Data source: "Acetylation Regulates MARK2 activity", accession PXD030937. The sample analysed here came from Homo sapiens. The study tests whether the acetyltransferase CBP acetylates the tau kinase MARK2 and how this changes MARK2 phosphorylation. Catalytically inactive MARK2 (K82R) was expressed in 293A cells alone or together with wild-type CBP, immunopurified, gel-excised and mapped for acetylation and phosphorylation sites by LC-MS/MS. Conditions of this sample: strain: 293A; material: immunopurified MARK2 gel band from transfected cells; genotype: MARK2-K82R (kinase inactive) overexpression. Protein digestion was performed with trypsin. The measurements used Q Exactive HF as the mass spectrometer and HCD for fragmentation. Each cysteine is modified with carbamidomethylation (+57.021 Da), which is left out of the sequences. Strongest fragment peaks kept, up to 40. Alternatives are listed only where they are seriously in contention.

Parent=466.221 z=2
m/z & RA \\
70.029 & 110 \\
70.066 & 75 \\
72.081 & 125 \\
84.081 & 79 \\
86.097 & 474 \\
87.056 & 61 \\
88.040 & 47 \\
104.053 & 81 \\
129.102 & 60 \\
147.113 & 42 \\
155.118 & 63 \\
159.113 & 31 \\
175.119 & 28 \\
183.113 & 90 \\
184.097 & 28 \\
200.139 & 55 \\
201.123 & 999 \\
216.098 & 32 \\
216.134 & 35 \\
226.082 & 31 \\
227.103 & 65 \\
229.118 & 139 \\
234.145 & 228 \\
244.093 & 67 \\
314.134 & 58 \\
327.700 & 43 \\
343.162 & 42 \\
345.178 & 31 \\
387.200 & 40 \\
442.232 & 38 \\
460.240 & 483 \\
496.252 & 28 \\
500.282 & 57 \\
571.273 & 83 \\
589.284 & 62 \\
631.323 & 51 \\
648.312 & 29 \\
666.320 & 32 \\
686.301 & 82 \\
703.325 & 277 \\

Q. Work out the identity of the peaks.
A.
  147.113 y1 +K
  234.145 y2 +S
  460.240 y4 +PE
  589.284 y5 +E
  703.325 y6 +N
  229.118 b2 +N(+0.98)L
  343.162 b3 +N
  129.102 y1-H2O
  216.134 y2-H2O
  345.178 y3-H2O
  442.232 y4-H2O
  571.273 y5-H2O
  686.301 y6-NH3
  88.040 a1
  201.123 a2
  216.098 int NE-CO
  226.082 int NE-H2O
  227.103 int EP
  244.093 int NE
  314.134 int PES
  70.066 immonium P
  84.081 immonium K-NH3
  86.097 immonium L/I
  87.056 immonium N

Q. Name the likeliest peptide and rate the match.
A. N(+0.98)LNEPESK, 98%